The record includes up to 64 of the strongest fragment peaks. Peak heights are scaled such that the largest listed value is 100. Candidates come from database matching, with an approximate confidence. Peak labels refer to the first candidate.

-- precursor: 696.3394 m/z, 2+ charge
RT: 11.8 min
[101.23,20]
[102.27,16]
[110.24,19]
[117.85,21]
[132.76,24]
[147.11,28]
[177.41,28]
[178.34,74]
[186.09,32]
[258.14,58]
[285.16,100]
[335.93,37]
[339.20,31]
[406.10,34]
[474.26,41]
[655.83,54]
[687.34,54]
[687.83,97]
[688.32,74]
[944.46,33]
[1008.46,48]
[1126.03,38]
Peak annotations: 147.11 is y1 | 474.26 is y4 | 1008.46 is y8 | 186.09 is b2 | 285.16 is b3 | 258.14 is y2-NH3 | 944.46 is y8-CH4SO | 687.34 is p-H2O 2+ | 687.83 is p-NH3 2+
Top hit: QGVVYM[Oxidation]HSAQQK
Probability: 90%
Modifications: oxidation on M6
Monoisotopic mass: 1390.6663 Da
Error: -1.5 ppm
From protein: Lipoprotein (VC_A1016, Q9KKT4)
Protein positions: 54-65
Species: Vibrio cholerae

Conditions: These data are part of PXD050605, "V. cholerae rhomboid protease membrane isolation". Source organism: Vibrio cholerae O1 biovar El Tor str. N16961. Sample conditions: strain: N16961; material: membrane fraction; fraction: gel band 10. Enzymatic digestion was performed using trypsin. The measurements were made on Orbitrap Fusion Lumos.